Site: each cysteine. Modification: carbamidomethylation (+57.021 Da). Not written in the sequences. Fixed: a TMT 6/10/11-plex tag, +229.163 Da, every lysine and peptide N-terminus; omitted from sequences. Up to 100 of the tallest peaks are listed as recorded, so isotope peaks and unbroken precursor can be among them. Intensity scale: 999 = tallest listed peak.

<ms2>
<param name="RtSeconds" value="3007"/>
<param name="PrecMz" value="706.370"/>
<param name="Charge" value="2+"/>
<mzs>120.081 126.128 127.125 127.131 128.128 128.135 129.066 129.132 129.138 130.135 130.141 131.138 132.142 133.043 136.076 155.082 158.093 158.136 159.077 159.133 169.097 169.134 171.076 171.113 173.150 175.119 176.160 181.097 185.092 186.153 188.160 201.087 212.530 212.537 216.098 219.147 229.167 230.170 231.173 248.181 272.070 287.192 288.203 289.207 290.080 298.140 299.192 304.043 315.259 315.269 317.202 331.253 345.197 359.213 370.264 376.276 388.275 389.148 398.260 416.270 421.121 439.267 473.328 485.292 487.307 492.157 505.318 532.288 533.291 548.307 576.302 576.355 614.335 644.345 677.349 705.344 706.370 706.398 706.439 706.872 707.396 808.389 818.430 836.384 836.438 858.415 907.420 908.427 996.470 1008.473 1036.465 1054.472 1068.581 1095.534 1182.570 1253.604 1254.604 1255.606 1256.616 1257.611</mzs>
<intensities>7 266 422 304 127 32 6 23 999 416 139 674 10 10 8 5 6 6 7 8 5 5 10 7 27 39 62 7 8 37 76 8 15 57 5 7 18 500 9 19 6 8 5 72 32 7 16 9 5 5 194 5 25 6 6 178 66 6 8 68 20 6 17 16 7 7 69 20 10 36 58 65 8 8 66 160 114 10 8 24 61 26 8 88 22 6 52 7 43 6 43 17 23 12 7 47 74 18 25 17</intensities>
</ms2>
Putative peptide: SVCEMAEK
Estimated probability: 0.99
Modified residues: only the fixed ones
Chemical formula: C53[13C]8H104N12[15N]2O19S2
Monoisotopic mass: 1410.7253 Da
Bonds covered: 6 of 7
Source protein: Perilipin-2 (Plin2, P43883)
Species: Mus musculus
Precursor neutral mass: 1410.725 Da
Order not fixed by the main ion series: E4-M5
Peak annotations: 129.138 = reporter, 131.138 = reporter, 230.170 = cleaved tag, 127.125 = reporter, 130.135 = reporter, 127.131 = reporter, 126.128 = reporter, 317.202 = b1, 376.276 = y1, 130.141 = reporter, 128.128 = reporter, 706.370 = precursor^2+, 836.384 = b5, 289.207 = a1, 505.318 = y2, 416.270 = b2, 388.275 = a2, 576.355 = y3, 576.302 = b3, 907.420 = b6, 1036.465 = b7, 996.470 = y6, 548.307 = a3, 128.135 = reporter, 290.080 = internal CE, 808.389 = a5, 345.197 = y4-18^2+, 706.872 = precursor^2+ isotope, 129.132 = reporter, 836.438 = y5, 421.121 = internal CEM, 1095.534 = y7, 133.043 = imm(C(cam)), 132.142 = reporter isotope, 231.173 = cleaved tag isotope, 398.260 = b2-18, 201.087 = internal AE, 818.430 = y5-18, 487.307 = y2-18, 492.157 = internal CEMA, 908.427 = b6 isotope, 389.148 = internal VCE, 1008.473 = a7, 272.070 = internal CE-18

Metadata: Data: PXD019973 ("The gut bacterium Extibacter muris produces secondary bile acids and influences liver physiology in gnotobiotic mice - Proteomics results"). The sample material stems from Mus musculus. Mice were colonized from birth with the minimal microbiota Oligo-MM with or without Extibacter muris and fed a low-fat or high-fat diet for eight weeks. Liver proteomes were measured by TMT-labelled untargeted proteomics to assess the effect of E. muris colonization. The proteins were cleaved with trypsin. These spectra were measured on Q Exactive HF.